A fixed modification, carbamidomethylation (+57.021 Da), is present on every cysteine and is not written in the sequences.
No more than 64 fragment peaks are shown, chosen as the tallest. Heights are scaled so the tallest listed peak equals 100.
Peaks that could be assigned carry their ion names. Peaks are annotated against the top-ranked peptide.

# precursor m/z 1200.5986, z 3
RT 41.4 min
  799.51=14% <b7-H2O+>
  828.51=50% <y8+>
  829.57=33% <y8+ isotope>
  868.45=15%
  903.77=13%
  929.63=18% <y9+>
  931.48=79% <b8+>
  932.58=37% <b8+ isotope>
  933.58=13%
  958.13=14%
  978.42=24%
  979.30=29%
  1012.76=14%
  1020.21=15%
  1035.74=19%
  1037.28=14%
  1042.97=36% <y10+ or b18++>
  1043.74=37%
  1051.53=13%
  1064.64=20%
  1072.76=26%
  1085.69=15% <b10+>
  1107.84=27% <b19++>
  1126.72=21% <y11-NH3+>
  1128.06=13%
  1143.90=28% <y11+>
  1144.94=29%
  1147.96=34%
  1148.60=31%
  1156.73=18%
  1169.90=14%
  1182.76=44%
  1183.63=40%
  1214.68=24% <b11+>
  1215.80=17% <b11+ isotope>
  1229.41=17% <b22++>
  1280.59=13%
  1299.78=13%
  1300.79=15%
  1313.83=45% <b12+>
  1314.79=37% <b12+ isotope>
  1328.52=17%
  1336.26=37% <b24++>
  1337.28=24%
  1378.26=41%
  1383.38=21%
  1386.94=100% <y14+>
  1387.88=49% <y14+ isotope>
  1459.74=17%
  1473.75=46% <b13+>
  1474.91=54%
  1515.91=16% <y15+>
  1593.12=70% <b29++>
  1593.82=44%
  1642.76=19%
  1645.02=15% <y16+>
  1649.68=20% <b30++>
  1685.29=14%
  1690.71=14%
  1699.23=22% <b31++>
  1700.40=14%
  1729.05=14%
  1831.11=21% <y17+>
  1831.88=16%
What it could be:
- AAQYVRQNPGEVCPAKWEEGGETLTPSLDLVGK (prob. 99%)
Mods: only the fixed ones
Chemical formula: C157H247N43O52S
Precursor mass error: +0.4 ppm
Matched intensity: 52%
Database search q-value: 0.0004
Protein's organism: Bacillus subtilis
Measured neutral mass: 3598.774 Da
Order taken from the database: A1-N8, P9-G10, P14-K16, G20-E22, T23-L24, P26-D29, G32-K33

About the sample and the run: Sample organism: Bacillus subtilis subsp. subtilis str. 168. Sample details: strain: 168 trp+; material: cells (intracellular proteins); extract: Lys-C digest; method: LTQ Orbitrap Elite, CID. These are CID spectra. Fragment m/z values are accurate only to about 0.5.